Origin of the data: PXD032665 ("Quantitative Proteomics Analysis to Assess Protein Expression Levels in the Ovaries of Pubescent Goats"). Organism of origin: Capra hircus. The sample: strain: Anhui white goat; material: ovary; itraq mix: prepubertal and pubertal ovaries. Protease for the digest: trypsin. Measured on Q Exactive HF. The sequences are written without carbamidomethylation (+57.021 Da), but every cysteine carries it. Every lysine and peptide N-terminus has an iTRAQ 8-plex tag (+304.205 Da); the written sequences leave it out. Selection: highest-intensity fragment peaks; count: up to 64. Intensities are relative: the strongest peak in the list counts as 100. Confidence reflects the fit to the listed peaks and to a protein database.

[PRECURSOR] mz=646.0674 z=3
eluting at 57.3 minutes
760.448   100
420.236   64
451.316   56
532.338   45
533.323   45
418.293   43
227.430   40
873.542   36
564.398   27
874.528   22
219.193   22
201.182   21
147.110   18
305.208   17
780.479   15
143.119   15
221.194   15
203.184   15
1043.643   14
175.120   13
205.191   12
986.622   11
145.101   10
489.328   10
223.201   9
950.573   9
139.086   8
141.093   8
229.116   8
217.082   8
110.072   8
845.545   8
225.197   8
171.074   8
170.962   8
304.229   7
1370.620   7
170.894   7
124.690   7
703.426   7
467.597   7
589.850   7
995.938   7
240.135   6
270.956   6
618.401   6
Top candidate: INIDILGISELK (99%)
Calculated monoisotopic mass: 1935.1866 Da
Precursor error: -3.2 ppm
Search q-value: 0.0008
Stretches of unproven order: I3-D4, S9-E10
Peaks accounted for:
760.448   100 b4
420.236   64 ?
451.316   56 y1
532.338   45 b2
533.323   45 ?
418.293   43 b1
227.430   40 ?
873.542   36 b5
564.398   27 y2
874.528   22 ?
219.193   22 ?
201.182   21 ?
147.110   18 ?
305.208   17 ?
780.479   15 y4
143.119   15 ?
221.194   15 ?
203.184   15 ?
1043.643   14 b7
175.120   13 ?
205.191   12 ?
986.622   11 b6
145.101   10 ?
489.328   10 ?
223.201   9 ?
950.573   9 y6
139.086   8 ?
141.093   8 ?
229.116   8 ID internal
217.082   8 SE internal
110.072   8 ?
845.545   8 ?
225.197   8 ?
171.074   8 ?
170.962   8 ?
304.229   7 ?
1370.620   7 ?
170.894   7 ?
124.690   7 ?
703.426   7 ?
467.597   7 ?
589.850   7 ?
995.938   7 ?
240.135   6 ?
270.956   6 ?
618.401   6 ?